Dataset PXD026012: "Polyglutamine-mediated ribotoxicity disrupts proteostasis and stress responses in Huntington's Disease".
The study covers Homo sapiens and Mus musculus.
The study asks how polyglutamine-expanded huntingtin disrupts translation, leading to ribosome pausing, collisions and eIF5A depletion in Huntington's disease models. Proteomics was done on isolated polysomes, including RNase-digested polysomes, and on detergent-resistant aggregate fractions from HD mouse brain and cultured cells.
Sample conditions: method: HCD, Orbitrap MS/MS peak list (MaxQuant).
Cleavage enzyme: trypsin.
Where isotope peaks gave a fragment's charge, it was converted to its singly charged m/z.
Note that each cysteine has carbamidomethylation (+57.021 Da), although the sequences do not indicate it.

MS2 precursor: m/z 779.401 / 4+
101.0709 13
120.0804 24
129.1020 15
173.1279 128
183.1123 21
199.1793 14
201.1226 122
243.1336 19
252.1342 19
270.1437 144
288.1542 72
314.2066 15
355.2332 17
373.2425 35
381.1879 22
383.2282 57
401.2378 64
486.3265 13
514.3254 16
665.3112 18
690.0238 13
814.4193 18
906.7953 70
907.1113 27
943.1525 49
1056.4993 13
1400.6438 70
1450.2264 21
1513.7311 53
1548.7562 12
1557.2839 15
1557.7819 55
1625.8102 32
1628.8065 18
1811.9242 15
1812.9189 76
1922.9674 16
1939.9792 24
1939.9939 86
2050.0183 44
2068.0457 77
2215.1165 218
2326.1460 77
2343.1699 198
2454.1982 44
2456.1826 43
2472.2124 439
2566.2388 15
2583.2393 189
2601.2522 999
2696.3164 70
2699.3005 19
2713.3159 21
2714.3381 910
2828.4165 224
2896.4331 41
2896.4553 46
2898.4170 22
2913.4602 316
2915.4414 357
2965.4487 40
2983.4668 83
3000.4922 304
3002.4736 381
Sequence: no confident match
Neutral mass: 3113.575 Da